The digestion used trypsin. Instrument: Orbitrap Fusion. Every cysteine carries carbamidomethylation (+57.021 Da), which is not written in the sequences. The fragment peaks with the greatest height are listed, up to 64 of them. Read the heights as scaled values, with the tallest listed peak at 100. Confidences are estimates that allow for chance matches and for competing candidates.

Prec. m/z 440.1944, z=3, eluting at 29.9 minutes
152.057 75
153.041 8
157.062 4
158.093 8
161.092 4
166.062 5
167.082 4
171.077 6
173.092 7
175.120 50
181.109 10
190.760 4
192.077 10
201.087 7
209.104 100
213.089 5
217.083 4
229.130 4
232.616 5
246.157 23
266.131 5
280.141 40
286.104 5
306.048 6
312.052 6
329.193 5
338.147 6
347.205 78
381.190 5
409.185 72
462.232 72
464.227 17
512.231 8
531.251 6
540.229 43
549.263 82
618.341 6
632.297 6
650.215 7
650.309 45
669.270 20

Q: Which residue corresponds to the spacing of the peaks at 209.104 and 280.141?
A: The peaks are 71.037 apart, matching alanine (A) with residue mass 71.037.

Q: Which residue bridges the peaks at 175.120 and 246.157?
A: A residue mass of 71.037, that of alanine (A), matches the observed gap of 71.037.

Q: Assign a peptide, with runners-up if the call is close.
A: AHAEMETSDTAR
Conf.: 0.99

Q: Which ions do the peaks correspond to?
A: 175.120 -> y1; 246.157 -> y2; 347.205 -> y3; 462.232 -> y4; 549.263 -> y5; 650.309 -> y6; 209.104 -> b2; 280.141 -> b3; 409.185 -> b4; 540.229 -> b5; 669.270 -> b6; 158.093 -> y1-NH3; 229.130 -> y2-NH3; 329.193 -> y3-H2O; 531.251 -> y5-H2O; 266.131 -> y5-H2O++; 632.297 -> y6-H2O; 181.109 -> a2; 381.190 -> a4; 512.231 -> a5; 173.092 -> internal-TA; 201.087 -> internal-AE; 217.083 -> internal-DT; 338.147 -> internal-HAE

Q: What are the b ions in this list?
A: b2, b3, b4, b5 and b6.

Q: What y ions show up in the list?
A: y1, y2, y3, y4, y5 and y6.

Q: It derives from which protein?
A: Uncharacterized protein (SPO0951, Q5LUV1, Ruegeria pomeroyi), residues 13 to 24.